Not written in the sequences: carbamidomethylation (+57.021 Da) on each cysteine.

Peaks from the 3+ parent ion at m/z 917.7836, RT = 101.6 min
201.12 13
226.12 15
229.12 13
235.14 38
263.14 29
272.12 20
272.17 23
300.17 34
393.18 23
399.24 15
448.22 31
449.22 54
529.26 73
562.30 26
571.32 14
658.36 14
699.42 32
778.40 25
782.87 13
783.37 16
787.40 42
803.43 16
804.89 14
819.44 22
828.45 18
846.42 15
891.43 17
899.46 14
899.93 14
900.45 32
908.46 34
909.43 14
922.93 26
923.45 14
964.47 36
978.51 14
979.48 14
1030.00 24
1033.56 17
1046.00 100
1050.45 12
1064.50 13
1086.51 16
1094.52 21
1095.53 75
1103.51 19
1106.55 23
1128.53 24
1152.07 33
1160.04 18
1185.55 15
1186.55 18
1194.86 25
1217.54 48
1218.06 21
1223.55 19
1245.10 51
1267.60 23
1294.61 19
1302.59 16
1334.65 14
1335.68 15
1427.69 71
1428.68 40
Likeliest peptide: YVWLVYEQDKPLNCDEPILSNR
Confidence: 0.99
Elemental formula: C124H187N31O38S
Precursor error: -3.1 ppm
Bonds covered: 12 of 21
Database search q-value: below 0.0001
Protein: Phosphatidylethanolamine-binding protein 1 (Pebp1, A0A8C2MPJ6)
Residues: 140-161
Organism: Cricetulus griseus
Residues whose order the peaks leave open: Y1-V2, Q8-D9, P11-L12, C14-D15, P17-R22
What each peak is:
201.12 → internal LS
235.14 → a2
263.14 → b2
272.17 → internal WL-CO
300.17 → internal WL
399.24 → internal VWL
449.22 → b3
562.30 → b4
699.42 → y6
778.40 → y13++
828.45 → y7
891.43 → y15-NH3++
899.93 → y15++
964.47 → y16++
1046.00 → y17++
1064.50 → b8-NH3
1086.51 → y9-NH3
1095.53 → y18++
1103.51 → y9
1152.07 → y19++
1217.54 → y10
1245.10 → y20++
1427.69 → y12

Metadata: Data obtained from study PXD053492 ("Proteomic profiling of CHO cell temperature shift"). Sample source (organism): Cricetulus griseus. Sample details: strain: CHO-K1 (monoclonal antibody producing); material: cells; medium: SFM-II; treatment: temperature shift to 31 °C. The sample was digested using trypsin. The instrument was Orbitrap Eclipse, and the fragmentation method was HCD.